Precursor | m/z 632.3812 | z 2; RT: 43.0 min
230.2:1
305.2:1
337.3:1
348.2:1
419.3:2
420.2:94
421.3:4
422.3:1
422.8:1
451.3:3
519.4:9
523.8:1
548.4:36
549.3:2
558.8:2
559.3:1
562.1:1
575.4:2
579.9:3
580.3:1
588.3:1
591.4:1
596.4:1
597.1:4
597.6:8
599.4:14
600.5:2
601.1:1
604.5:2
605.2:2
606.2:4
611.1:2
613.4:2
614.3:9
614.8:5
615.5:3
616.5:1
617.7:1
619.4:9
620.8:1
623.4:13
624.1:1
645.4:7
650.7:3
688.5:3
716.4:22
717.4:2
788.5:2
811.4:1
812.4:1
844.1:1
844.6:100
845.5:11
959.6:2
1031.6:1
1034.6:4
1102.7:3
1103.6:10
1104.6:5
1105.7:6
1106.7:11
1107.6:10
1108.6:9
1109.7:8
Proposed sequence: (+304.21)-DGAAPPK(+304.21) 0.80
Ions assigned:
- b1, 420.2
- b1 M+1, 421.3
- y1, 451.3
- y2 or b3, 548.4
- b4, 619.4
- parent-H2O 2+, 623.4
- y3, 645.4
- a5, 688.5
- b5 or y4, 716.4
- y6, 844.6
- y6 M+1, 845.5

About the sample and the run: Species of origin: Streptomyces formicae. The sample: material: whole-cell biomass; medium: SFM agar; time: 5 days growth. Proteolytic enzyme: trypsin. Tandem mass spectra were obtained on Orbitrap Eclipse by means of CID fragmentation. Low-resolution MS/MS; allow 0.5 m/z on fragment masses.